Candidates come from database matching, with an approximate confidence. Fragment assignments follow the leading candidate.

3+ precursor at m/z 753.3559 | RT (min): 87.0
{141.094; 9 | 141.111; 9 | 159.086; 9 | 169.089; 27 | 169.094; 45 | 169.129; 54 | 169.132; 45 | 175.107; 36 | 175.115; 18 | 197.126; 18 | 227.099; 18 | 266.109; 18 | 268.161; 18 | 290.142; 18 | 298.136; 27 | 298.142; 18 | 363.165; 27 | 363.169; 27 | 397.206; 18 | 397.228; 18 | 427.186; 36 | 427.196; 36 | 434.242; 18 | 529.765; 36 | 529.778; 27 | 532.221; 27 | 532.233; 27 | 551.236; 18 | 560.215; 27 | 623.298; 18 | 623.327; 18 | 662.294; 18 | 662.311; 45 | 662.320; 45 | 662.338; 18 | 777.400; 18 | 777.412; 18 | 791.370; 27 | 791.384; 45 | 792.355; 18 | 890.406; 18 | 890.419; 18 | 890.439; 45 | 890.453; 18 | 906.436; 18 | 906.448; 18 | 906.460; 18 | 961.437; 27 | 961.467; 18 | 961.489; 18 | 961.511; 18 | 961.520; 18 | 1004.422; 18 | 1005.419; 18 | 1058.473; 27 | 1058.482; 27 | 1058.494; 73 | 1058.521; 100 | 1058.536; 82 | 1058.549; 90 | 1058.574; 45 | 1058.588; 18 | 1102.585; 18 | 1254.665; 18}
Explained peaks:
  290.142 y2 +DR
  662.311 y4 +WW
  890.419 y6 +VE
  961.467 y7 +A
  1058.494 y8 +P
  529.765 y8(2+)
  890.439 y15(2+)
  560.215 b5-H2O
  906.436 b9-H3PO4
Proposed peptide: EAT[Phospho]PVPEAEPVPAVEWWDR
Assignment confidence: very likely, 90%
Other candidates: -
Molecular formula: C100H145N24O34P
Calculated mass: 2257.0093 Da
Precursor mass error: +16.2 ppm
Intensity explained: 17%
Protein: Uncharacterized protein (CHLRE_09g416000v5, A0A2K3DFZ6)
Protein's organism: Chlamydomonas reinhardtii
Observed mass: 2257.046 Da
Residues the ladder does not order: E1-P4, V5-V11, V14-E15, D18-R19

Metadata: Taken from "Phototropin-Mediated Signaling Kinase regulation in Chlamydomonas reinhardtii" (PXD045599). The analysed material came from Chlamydomonas reinhardtii. Proteolytic enzyme: trypsin. Spectrometer: TripleTOF 5600.